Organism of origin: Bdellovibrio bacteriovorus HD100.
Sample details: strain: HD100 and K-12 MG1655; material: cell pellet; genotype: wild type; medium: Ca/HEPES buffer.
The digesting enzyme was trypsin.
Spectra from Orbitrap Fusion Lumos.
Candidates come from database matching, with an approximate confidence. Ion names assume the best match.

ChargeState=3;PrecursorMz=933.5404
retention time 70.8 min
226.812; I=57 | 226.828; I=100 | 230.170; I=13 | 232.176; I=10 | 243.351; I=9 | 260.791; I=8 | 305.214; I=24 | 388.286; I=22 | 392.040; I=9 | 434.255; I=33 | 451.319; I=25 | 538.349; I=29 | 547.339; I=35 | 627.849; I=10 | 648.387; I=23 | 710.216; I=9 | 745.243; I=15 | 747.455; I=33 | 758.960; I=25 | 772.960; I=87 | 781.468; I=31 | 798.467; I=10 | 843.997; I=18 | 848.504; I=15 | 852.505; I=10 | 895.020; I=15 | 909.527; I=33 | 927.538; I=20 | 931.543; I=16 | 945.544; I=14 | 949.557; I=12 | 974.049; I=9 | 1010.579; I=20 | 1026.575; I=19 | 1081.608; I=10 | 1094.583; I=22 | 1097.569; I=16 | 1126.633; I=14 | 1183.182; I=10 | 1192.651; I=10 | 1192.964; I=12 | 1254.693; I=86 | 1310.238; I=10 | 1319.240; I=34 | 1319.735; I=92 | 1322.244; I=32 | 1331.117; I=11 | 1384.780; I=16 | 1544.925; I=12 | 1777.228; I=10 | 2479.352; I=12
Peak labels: 451.319 y1 | 538.349 y2 | 781.468 y5 | 852.505 y6 | 909.527 y7 | 1010.579 y8 | 1254.693 y10 | 627.849 y10 2+ | 843.997 y11 2+ | 1026.575 y14 2+ | 1126.633 y16 2+ | 1183.182 y17 2+ | 434.255 b1 | 547.339 b2 | 648.387 b3 | 747.455 b4 | 848.504 b5 | 949.557 b6 | 1544.925 b8 | 772.960 b8 2+ | 895.020 b10 2+ | 945.544 b11 2+ | 974.049 b12 2+ | 1081.608 b15 2+ | 931.543 b6-H2O | 927.538 prec-H2O 3+ | 798.467 TTYK[TMTpro] internal | 305.214 whole tag
Best hit: [TMTpro]-EITVTTYK[TMTpro]PFTGAGSVSK[TMTpro] (99%)
Elemental formula: C109[13C]21H211N23[15N]6O37
Precursor mass error: -1.9 ppm
Intensity explained: 55%
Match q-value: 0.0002
Measured neutral mass: 2797.599 Da